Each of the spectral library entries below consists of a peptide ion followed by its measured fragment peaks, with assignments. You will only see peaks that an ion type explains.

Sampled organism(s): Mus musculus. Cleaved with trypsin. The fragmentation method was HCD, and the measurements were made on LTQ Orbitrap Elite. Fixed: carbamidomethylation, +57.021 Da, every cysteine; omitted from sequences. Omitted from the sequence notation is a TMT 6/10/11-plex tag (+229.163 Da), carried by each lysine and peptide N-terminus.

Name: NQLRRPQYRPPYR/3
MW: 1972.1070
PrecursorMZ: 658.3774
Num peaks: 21
112.087 335 Imm-R-NH3
136.076 193 Imm-Y
157.109 157 y1-H2O
158.093 106 y1-NH3
175.119 867 y1
230.171 794 tag ion
344.214 171 b1
418.210 130 y3-NH3
440.771 108 b5-NH3++
444.279 96 a2
449.283 108 b5++
472.268 355 b2
515.262 265 y4-NH3
532.289 541 y4
553.326 126 b7-NH3++
585.353 173 b3
652.701 999 p-NH3+++
712.908 108 b9-NH3++
834.433 106 y6-NH3
1059.541 228 y8-NH3
1076.564 109 y8
Confidence in the match: very strong

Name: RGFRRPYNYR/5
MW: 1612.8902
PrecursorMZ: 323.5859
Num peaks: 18
112.087 242 Imm-R-NH3
120.081 147 Imm-F
136.076 999 Imm-Y
158.093 161 y1-NH3
175.119 760 y1
230.171 83 tag ion
249.493 75 b4+++
321.156 108 y2-NH3
338.183 501 y2
365.222 78 b4-NH3++
373.737 117 b4++
388.232 144 b7+++
410.217 87 y9+++
435.200 344 y3-NH3
452.226 340 y3
606.307 77 y9-NH3++
615.288 107 y4
712.339 123 y5
Confidence in the match: very strong

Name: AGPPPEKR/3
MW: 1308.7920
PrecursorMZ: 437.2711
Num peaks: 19
112.087 46 Imm-R-NH3
158.093 38 y1-NH3
175.119 239 y1
230.171 999 tag ion
266.693 128 y2++
273.213 81 a1
301.208 101 b1
331.218 236 y3++
358.230 756 b2
428.266 40 y5++
455.279 46 b3
476.796 68 y6++
505.306 99 y7++
644.392 47 y3-NH3
741.444 111 y4-NH3
758.475 52 y4
778.429 45 b6
838.499 66 y5-NH3
855.523 80 y5
Confidence in the match: very strong

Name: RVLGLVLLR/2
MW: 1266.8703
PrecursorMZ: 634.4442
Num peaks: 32
112.087 132 Imm-R-NH3
143.118 126 internal-LG-CO
158.093 221 y1-NH3
171.113 93 internal-LG
175.119 999 y1
213.160 59 internal-VL
230.171 384 tag ion
270.181 59 internal-VLG
271.177 201 y2-NH3
288.203 74 y2
383.268 65 internal-VLGL
384.264 52 y3-NH3
384.769 151 b5++
386.272 152 b1
434.304 165 b6++
490.848 119 b7++
613.434 140 y5
625.930 836 p-NH3++
638.420 150 b4-NH3
655.447 57 b4
670.463 84 y6
740.534 97 a5
751.505 227 b5-NH3
768.529 151 b5
783.545 108 y7
839.605 182 a6
850.572 161 b6-NH3
867.601 196 b6
882.615 241 y8
952.685 131 a7
963.659 59 b7-NH3
980.681 123 b7
Confidence in the match: very strong